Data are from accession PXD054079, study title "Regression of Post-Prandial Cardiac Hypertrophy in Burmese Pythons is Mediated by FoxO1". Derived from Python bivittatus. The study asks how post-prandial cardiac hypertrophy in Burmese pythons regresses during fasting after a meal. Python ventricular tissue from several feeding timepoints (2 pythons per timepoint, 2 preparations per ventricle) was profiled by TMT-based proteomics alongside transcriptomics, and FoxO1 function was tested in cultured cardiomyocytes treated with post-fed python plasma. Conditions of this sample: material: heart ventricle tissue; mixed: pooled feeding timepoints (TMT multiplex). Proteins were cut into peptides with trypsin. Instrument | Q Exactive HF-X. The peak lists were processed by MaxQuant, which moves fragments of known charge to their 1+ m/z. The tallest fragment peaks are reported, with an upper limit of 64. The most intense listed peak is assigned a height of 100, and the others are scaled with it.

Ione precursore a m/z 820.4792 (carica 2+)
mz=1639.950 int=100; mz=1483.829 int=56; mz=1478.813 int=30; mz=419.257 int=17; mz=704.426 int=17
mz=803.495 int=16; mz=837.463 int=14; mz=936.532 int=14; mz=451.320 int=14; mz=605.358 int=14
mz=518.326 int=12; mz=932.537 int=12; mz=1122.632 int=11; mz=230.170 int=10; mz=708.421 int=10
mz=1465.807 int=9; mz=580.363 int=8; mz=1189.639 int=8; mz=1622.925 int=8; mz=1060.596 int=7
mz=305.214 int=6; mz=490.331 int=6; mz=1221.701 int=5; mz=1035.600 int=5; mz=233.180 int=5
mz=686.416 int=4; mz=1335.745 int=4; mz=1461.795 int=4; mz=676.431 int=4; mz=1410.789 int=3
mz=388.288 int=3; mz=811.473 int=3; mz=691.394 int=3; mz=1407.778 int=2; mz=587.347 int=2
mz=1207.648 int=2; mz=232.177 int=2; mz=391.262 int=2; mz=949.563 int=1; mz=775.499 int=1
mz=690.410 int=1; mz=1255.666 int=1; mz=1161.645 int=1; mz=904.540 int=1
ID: [TMTpro]-NVSVVEQEK[TMTpro] (confidence 0.99)
Modifications: a TMTpro tag on the N-terminus and a TMTpro tag on K9; Molecular formula: C59[13C]14H124N14[15N]4O23; Calculated monoisotopic mass: 1638.9438 Da; Share of listed intensity explained: 69%; Backbone bonds with an ion: 8 of 8; Protein: phosphopyruvate hydratase (LOC103066218, A0A9F5MZE3); Order not shown by the fragments: none
Peak identities:
  451.32 y1
  580.36 y2
  708.42 y3
  837.46 y4
  936.53 y5
  1035.60 y6
  1122.63 y7
  1221.70 y8
  419.26 b1
  518.33 b2
  605.36 b3
  704.43 b4
  803.50 b5
  932.54 b6
  1060.60 b7
  1189.64 b8
  690.41 y3-H2O
  691.39 y3-NH3
  587.35 b3-H2O
  686.42 b4-H2O
  391.26 a1
  490.33 a2
  676.43 a4
  775.50 a5
  904.54 a6
  1161.65 a8
  811.47 parent-H2O^2
  1639.95 parent
  305.21 whole tag